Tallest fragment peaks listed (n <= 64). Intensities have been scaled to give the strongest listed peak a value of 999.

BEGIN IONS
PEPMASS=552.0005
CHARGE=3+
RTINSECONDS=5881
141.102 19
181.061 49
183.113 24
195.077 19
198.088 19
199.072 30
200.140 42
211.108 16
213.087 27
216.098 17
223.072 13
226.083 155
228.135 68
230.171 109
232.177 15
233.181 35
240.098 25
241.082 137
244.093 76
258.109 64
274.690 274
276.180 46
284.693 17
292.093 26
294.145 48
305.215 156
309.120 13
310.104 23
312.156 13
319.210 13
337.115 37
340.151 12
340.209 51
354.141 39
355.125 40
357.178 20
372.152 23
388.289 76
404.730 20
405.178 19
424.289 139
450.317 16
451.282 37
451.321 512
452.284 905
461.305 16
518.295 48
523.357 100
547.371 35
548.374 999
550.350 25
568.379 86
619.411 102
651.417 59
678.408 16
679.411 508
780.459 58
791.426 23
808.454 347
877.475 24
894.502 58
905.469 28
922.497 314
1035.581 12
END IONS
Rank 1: [+304.2071]-FVQENLAPK[+304.2071]
How sure: firm, 99%
Lower-ranked matches: nothing close
Calculated mass: 1652.9747 Da
Precursor mass error: +3.0 ppm
Bonds covered: 7 of 8
Source protein: Isovaleryl-CoA dehydrogenase, mitochondrial (Ivd, P12007)
Residues: 57-65
Precursor neutral mass: 1652.980 Da
Fragment ions: int(VQ-CO) = 200.140 | int(EN-CO) = 216.098 | int(EN-H2O) = 226.083 | int(VQ) = 228.135 | int(QE-H2O) = 240.098 | int(EN) = 244.093 | int(QE) = 258.109 | y2++ = 274.690 | whole tag = 305.215 | int(QEN-H2O) = 354.141 | int(VQE) = 357.178 | int(QEN) = 372.152 | a1 = 424.289 | y1 = 451.321 | b1 = 452.284 | a2 = 523.357 | y2 = 548.374 | y3 = 619.411 | a3 = 651.417 | b3 = 679.411 | a4 = 780.459 | b4-NH3 = 791.426 | b4 = 808.454 | a5 = 894.502 | b5-NH3 = 905.469 | b5 = 922.497 | b6 = 1035.581

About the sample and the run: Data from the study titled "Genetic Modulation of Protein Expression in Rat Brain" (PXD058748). Sample origin: Rattus norvegicus. Experimental condition: material: whole brain. Enzymatic digestion was performed using trypsin. The measurements used Orbitrap Fusion as the mass spectrometer and HCD for fragmentation.